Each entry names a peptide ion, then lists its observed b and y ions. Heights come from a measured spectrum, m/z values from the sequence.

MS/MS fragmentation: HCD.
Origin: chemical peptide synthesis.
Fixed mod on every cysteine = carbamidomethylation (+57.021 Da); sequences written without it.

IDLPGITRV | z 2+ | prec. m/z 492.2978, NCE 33
- 229.118 | 0.31 <b2>
- 321.700 | 0.45 <y6(2+)>
- 342.202 | 0.02 <b3>
- 375.235 | 0.04 <y3>
- 378.242 | 0.03 <y7(2+)>
- 488.319 | 0.04 <y4>
- 545.341 | 0.29 <y5>
- 642.393 | 1.00 <y6>
- 755.477 | 0.12 <y7>
- 870.504 | 0.12 <y8>

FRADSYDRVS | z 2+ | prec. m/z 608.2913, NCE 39
- 106.050 | 0.04 <y1>
- 205.118 | 0.07 <y2>
- 304.177 | 0.25 <b2>
- 361.219 | 0.71 <y3>
- 490.241 | 0.69 <b4>
- 506.236 | 1.00 <b8(2+)>
- 534.757 | 0.14 <y9(2+)>
- 577.273 | 0.30 <b5>
- 639.310 | 0.17 <y5>
- 726.342 | 0.81 <y6>
- 740.336 | 0.16 <b6>
- 841.369 | 0.17 <y7>
- 855.363 | 0.78 <b7>
- 912.406 | 0.63 <y8>

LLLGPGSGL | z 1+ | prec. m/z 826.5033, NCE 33
- 132.102 | 0.02 <y1>
- 189.123 | 0.03 <y2>
- 227.175 | 0.15 <b2>
- 276.155 | 0.08 <y3>
- 333.177 | 0.04 <y4>
- 340.259 | 0.01 <b3>
- 397.281 | 0.03 <b4>
- 430.230 | 1.00 <y5>
- 487.251 | 0.66 <y6>
- 551.355 | 0.02 <b6>
- 600.335 | 0.15 <y7>
- 638.387 | 0.02 <b7>
- 695.409 | 0.01 <b8>
- 713.419 | 0.02 <y8>

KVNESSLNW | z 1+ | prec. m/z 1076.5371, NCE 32
- 205.097 | 0.05 <y1>
- 228.171 | 0.07 <b2>
- 319.140 | 0.25 <y2>
- 342.214 | 0.22 <b3>
- 432.224 | 0.08 <y3>
- 471.256 | 0.51 <b4>
- 558.288 | 0.41 <b5>
- 645.320 | 0.41 <b6>
- 758.404 | 1.00 <b7>
- 849.374 | 0.07 <y7>
- 872.447 | 0.97 <b8>

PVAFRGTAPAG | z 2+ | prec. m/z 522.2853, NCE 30
- 197.128 | 0.27 <b2>
- 244.129 | 0.58 <y3>
- 268.166 | 0.08 <b3>
- 315.166 | 0.08 <y4>
- 400.724 | 0.13 <b8(2+)>
- 449.251 | 0.09 <b9(2+)>
- 484.769 | 0.15 <b10(2+)>
- 776.405 | 0.10 <y8>
- 800.441 | 0.74 <b8>
- 847.442 | 1.00 <y9>
- 946.510 | 0.23 <y10>

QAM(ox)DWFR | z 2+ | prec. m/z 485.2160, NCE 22
- 175.119 | 0.42 <y1>
- 200.103 | 0.13 <b2>
- 322.187 | 1.00 <y2>
- 347.138 | 0.03 <b3>
- 385.668 | 0.55 <y5(2+)>
- 421.187 | 0.10 <y6(2+)>
- 462.165 | 0.02 <b4>
- 508.267 | 0.63 <y3>
- 623.294 | 0.90 <y4>
- 770.329 | 0.40 <y5>
- 841.366 | 0.15 <y6>

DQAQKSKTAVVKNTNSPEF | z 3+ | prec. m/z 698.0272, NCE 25
- 166.086 | 0.28 <y1>
- 244.093 | 0.18 <b2>
- 315.130 | 0.08 <b3>
- 392.182 | 0.67 <y3>
- 443.188 | 0.05 <b4>
- 444.233 | 0.05 <b8(2+)>
- 479.214 | 0.13 <y4>
- 479.751 | 0.08 <b9(2+)>
- 529.285 | 0.10 <b10(2+)>
- 578.820 | 0.10 <b11(2+)>
- 642.867 | 0.08 <b12(2+)>
- 699.889 | 0.03 <b13(2+)>
- 750.412 | 0.05 <b14(2+)>
- 786.410 | 0.05 <b7>
- 807.434 | 0.28 <b15(2+)>
- 825.446 | 0.03 <y15(2+)>
- 850.950 | 1.00 <b16(2+)>
- 889.476 | 0.03 <y16(2+)>
- 924.994 | 0.10 <y17(2+)>
- 936.442 | 0.08 <y8>
- 963.998 | 0.38 <b18(2+)>
- 1035.510 | 0.10 <y9>
- 1057.564 | 0.03 <b10>
- 1134.579 | 0.03 <y10>
- 1156.632 | 0.03 <b11>

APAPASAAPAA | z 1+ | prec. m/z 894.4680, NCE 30
- 161.092 | 0.05 <y2>
- 169.097 | 0.23 <b2>
- 240.134 | 0.24 <b3>
- 258.145 | 0.16 <y3>
- 329.182 | 0.40 <y4>
- 337.187 | 0.09 <b4>
- 400.219 | 0.36 <y5>
- 495.256 | 0.97 <b6>
- 566.293 | 1.00 <b7>
- 637.330 | 0.55 <b8>
- 655.341 | 0.26 <y8>
- 726.378 | 0.08 <y9>
- 734.383 | 0.12 <b9>
- 805.420 | 0.17 <b10>
- 823.431 | 0.05 <y10>